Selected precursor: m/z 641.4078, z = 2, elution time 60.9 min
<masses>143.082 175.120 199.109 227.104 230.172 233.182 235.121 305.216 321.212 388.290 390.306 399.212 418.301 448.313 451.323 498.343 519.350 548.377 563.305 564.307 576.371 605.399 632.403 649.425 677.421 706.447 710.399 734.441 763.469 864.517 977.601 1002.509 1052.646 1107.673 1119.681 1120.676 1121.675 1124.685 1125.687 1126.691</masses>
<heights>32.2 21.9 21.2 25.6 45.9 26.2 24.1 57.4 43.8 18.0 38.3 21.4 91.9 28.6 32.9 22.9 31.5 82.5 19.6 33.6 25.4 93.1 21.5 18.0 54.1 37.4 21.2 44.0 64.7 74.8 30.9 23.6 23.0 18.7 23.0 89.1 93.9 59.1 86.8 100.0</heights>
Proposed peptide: (+304.21)-LTGTGPK(+304.21), probability 99%
Modifications: a TMTpro tag on the N-terminus and a TMTpro tag on K7
Formula: C45[13C]14H102N10[15N]4O16
Bond coverage: 6 of 6
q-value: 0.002
Taxon: Mus musculus
Order taken from the database: none
Fragment matches: whole tag 305.22, a1 390.31, b1 418.30, y1 451.32, b2 519.35, y2 548.38, b3 576.37, y3 605.40, parent-H2O++ 632.40, a4 649.43, b4 677.42, y4 706.45, b5 734.44, y5 763.47, y6 864.52

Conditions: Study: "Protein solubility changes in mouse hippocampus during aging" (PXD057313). Taxon: Mus musculus. Recorded for this sample: run type: fraction series; material: hippocampus; fraction: 13. The peptides come from proteins digested with trypsin. The mass spectrometer used was Orbitrap Exploris 480, with HCD as the fragmentation method.